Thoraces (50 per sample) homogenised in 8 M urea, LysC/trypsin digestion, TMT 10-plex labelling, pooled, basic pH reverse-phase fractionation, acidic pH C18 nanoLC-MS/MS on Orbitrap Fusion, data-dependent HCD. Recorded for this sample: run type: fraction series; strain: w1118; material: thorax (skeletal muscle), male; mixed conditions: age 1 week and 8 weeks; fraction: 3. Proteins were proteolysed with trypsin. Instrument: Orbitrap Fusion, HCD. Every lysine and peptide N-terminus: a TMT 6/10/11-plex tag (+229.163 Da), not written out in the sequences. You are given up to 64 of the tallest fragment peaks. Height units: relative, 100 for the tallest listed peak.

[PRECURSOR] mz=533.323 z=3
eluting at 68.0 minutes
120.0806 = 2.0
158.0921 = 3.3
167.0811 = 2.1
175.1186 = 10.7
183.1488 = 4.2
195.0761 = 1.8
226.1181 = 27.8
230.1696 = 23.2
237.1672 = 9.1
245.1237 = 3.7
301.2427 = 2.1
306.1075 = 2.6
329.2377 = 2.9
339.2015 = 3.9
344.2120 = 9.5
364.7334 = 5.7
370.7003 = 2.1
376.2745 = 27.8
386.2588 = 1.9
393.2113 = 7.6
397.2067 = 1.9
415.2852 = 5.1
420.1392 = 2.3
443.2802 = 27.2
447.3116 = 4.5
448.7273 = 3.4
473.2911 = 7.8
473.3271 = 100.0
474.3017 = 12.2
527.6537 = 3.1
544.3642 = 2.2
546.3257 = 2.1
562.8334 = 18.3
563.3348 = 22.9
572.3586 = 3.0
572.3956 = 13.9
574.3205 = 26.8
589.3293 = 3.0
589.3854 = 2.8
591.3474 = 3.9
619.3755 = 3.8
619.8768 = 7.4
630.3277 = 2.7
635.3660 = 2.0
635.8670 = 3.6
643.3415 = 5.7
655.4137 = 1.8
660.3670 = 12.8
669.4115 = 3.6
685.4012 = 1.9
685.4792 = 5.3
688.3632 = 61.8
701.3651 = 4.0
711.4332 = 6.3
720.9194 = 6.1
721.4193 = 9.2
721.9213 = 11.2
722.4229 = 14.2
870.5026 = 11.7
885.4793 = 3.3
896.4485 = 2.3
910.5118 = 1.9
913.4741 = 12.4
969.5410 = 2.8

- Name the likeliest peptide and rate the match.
  VGSVRPIADLVSR
ID confidence: 99%

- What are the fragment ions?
  158.0921: y1-NH3
175.1186: y1
230.1696: cleaved tag
245.1237: y2-NH3
301.2427: a1
329.2377: b1
364.7334: b5^2
386.2588: b2
397.2067: int(PIAD)
473.2911: b3
474.3017: y4
544.3642: a4
562.8334: b9^2
563.3348: y10^2
572.3586: b4
589.3293: y5
619.3755: b10^2
635.3660: y12^2
643.3415: y6-NH3
660.3670: y6
711.4332: b5-NH3
870.5026: y8

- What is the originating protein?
  Ubiquitin conjugation factor E4 B (Ube4B, Q9VK44), residues 475 to 487.